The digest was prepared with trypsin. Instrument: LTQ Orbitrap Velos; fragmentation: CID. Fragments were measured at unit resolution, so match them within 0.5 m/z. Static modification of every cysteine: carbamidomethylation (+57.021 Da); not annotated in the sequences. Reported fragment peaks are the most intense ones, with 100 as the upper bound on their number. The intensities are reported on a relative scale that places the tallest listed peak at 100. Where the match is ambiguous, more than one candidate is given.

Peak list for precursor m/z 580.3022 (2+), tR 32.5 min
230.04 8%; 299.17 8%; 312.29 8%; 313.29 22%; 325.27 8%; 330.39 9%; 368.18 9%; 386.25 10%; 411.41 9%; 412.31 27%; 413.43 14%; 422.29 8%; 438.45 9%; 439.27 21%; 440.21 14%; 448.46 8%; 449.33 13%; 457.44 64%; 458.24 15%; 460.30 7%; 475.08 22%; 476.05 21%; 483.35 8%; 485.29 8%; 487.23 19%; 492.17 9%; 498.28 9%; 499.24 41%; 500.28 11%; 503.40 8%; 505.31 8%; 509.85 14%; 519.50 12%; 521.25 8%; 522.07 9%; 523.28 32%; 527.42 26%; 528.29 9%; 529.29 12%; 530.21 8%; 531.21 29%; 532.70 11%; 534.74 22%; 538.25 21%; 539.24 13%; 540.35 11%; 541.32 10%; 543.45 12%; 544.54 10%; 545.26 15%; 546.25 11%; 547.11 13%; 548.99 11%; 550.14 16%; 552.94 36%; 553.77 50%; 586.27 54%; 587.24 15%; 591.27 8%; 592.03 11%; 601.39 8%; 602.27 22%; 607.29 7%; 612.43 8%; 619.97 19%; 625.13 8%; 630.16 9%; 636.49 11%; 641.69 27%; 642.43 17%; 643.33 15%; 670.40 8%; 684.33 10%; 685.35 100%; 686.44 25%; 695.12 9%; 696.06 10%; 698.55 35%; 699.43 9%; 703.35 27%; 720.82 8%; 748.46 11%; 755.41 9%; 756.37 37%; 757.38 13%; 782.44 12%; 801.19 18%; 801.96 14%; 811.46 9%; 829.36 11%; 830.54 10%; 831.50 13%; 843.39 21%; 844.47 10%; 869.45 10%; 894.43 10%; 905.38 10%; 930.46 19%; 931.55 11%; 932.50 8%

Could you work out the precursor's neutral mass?
It is 1158.590 Da, since (m/z − 1.00728) × 2 gives that value.

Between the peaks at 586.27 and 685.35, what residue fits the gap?
Observed difference: 99.08. Matching residue: valine (V). Residue mass: 99.07.

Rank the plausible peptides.
* SAASSAVSSVGAR(+10) (almost certain, 99%)

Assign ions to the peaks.
313.29 (y3+), 412.31 (y4+), 499.24 (y5+), 586.27 (y6+), 685.35 (y7+), 756.37 (y8+), 843.39 (y9+), 930.46 (y10+), 230.04 (b3+), 475.08 (b6+), 299.17 (b4-H2O+), 829.36 (b10-H2O+), 500.28 (y5+ 13C), 587.24 (y6+ 13C), 686.44 (y7+ 13C), 757.38 (y8+ 13C), 844.47 (y9+ 13C), 931.55 (y10+ 13C)

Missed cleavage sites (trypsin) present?
None were missed.

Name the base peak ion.
At m/z 685.35 the ion is y7+, which denotes the last 7 residues (VSSVGAR), charge 1+.